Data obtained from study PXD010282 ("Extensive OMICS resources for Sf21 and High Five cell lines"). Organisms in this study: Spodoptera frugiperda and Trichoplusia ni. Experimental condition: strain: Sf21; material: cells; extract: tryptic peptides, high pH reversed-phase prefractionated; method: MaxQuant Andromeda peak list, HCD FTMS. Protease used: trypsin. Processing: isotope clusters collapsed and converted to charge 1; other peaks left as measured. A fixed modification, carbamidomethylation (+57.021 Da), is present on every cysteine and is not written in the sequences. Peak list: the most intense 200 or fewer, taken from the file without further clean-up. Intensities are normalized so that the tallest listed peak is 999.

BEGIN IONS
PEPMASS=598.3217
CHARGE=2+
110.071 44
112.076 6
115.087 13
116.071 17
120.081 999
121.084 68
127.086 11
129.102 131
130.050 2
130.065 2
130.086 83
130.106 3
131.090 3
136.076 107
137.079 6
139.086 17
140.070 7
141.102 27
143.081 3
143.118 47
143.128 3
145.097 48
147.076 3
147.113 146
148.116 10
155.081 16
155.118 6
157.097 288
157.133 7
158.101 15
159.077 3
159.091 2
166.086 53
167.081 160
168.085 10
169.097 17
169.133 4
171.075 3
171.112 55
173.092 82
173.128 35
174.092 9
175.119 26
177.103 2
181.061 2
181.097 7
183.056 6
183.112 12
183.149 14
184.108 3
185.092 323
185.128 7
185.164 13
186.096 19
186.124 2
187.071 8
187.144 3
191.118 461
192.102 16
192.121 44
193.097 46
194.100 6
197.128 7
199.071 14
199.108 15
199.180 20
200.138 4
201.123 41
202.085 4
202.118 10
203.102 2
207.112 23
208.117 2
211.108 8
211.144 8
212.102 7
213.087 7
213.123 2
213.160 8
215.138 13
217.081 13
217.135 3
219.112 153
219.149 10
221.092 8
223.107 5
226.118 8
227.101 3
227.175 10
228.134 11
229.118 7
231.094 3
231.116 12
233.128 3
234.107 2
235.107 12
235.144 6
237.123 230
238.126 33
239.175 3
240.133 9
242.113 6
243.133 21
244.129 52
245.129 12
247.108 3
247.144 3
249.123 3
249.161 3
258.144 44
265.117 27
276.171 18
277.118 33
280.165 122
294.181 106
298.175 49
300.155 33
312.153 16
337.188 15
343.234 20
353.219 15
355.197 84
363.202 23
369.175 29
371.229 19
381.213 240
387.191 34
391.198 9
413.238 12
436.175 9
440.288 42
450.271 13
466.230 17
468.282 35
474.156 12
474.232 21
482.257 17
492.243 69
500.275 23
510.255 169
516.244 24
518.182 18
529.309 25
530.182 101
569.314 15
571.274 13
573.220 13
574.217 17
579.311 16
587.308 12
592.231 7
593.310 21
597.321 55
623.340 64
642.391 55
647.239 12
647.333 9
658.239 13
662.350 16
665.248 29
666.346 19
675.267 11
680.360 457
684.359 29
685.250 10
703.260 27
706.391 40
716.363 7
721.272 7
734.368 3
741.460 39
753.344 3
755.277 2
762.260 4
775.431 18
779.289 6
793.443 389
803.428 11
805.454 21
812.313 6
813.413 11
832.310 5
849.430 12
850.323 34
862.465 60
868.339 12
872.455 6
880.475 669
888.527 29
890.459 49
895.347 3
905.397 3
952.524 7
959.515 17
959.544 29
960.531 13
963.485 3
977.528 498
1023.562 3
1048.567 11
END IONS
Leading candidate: FAPSLGIESFK, very strong, 99%
Modifications: none
Precursor error: +0.3 ppm
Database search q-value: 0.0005
Measured neutral mass: 1194.629 Da
Order taken from the database: none
Peaks accounted for: 147.11 [y1], 294.18 [y2], 381.21 [y3], 510.26 [y4], 623.34 [y5], 680.36 [y6], 793.44 [y7], 880.48 [y8], 977.53 [y9], 1048.57 [y10], 219.11 [b2], 129.10 [y1-H2O], 130.09 [y1-NH3], 276.17 [y2-H2O], 363.20 [y3-H2O], 492.24 [y4-H2O], 662.35 [y6-H2O], 775.43 [y7-H2O], 862.47 [y8-H2O], 959.52 [y9-H2O], 191.12 [a2], 141.10 [int. AP-CO], 143.12 [int. LG-CO], 157.10 [int. PS-CO], 167.08 [int. PS-H2O], 169.10 [int. AP], 171.11 [int. LG], 173.13 [int. SL-CO], 183.11 [int. SL-H2O], 185.09 [int. PS], 199.07 [int. ES-H2O], 201.12 [int. SL], 207.11 [int. SF-CO], 215.14 [int. IE-CO], 217.08 [int. ES], 235.11 [int. SF], 240.13 [int. SLG-H2O], 243.13 [int. IE], 258.14 [int. SLG], 280.17 [int. PSL-H2O], 298.18 [int. PSL], 300.16 [int. GIE], 355.20 [int. PSLG], 371.23 [int. SLGI], 413.24 [int. LGIE], 468.28 [int. PSLGI], 597.32 [int. PSLGIE], 120.08 [immonium F], 121.08 [immonium F isotope], 131.09 [y1-NH3 isotope], 148.12 [y1 isotope], 158.10 [int. PS-CO isotope], 168.09 [int. PS-H2O isotope], 186.10 [int. PS isotope], 192.12 [a2 isotope], 208.12 [int. SF-CO isotope]